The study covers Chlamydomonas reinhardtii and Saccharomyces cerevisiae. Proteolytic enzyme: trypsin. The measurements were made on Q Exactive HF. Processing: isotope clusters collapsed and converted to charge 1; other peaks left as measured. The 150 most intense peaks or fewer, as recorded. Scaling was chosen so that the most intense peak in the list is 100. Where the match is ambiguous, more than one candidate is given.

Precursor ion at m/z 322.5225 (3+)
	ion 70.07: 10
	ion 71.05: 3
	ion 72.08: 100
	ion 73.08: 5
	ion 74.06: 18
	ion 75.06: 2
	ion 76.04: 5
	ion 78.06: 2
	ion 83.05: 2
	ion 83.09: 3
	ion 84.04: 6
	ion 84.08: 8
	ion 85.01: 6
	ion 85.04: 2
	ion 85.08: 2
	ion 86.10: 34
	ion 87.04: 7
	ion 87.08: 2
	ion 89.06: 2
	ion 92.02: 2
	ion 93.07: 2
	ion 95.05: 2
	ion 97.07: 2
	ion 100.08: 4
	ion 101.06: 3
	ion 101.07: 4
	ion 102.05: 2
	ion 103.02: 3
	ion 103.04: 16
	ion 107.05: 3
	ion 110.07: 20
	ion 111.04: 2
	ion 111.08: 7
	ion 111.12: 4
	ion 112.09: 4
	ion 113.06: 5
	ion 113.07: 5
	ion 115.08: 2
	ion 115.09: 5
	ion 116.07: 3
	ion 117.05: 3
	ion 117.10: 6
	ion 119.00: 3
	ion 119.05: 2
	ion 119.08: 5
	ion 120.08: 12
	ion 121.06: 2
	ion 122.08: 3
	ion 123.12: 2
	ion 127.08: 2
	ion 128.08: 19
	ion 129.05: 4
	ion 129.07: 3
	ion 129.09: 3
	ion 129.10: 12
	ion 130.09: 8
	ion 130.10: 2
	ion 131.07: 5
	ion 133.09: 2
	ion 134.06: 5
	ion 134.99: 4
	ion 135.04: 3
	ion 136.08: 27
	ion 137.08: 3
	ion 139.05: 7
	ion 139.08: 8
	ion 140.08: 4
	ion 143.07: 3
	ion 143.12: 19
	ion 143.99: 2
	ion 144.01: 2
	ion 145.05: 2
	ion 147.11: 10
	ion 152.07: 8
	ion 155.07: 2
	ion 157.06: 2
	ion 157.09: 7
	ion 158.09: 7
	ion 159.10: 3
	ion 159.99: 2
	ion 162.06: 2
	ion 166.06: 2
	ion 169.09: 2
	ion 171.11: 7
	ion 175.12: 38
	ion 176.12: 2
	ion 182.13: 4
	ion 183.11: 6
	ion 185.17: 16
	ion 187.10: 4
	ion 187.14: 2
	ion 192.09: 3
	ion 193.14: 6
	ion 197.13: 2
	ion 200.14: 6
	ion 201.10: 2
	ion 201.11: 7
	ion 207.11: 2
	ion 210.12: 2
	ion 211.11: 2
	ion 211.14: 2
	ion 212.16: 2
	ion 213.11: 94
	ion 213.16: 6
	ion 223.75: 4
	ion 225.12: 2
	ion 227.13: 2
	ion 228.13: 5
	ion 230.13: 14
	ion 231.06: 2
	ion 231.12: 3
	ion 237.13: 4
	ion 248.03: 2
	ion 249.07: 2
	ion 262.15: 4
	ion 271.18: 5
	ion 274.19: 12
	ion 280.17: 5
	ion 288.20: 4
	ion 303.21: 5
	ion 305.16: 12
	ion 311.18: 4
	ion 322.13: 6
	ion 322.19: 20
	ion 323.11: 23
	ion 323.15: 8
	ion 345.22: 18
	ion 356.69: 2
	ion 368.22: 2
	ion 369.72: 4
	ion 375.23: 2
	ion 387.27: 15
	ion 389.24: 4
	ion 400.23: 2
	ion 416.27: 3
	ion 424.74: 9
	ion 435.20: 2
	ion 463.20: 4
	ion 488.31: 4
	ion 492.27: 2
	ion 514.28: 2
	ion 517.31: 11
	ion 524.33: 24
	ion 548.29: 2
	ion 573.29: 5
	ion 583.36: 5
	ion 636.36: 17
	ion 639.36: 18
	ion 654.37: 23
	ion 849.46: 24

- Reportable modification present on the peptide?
  Nope.

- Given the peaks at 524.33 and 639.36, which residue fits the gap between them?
  Measured gap 115.03 versus residue mass 115.03: a match to aspartate (D).

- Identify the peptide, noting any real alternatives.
  VQVDHIVR
Confidence in the match: confident

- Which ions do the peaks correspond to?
  72.08 (immonium V); 73.08 (immonium V M+1); 84.04 (immonium Q-NH3); 86.10 (immonium L/I); 101.07 (immonium Q); 110.07 (immonium H); 112.09 (immonium R-NH3); 158.09 (y1-NH3); 175.12 (y1); 176.12 (y1 M+1); 200.14 (a2); 210.12 (b2-H2O); 211.11 (b2-NH3); 228.13 (b2); 274.19 (y2); 311.18 (y5-H2O^2); 369.72 (y6^2); 387.27 (y3); 424.74 (y7-H2O^2); 524.33 (y4); 639.36 (y5); 849.46 (y7-NH3)

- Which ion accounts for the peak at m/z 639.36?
  The ion y5 accounts for m/z 639.36: the last 5 residues (DHIVR), charge 1+.

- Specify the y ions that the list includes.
  y1, y2, y3, y4, y5 and y6.

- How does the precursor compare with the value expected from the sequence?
  Compared with the calculated m/z (322.5224), the error amounts to +0.3 ppm.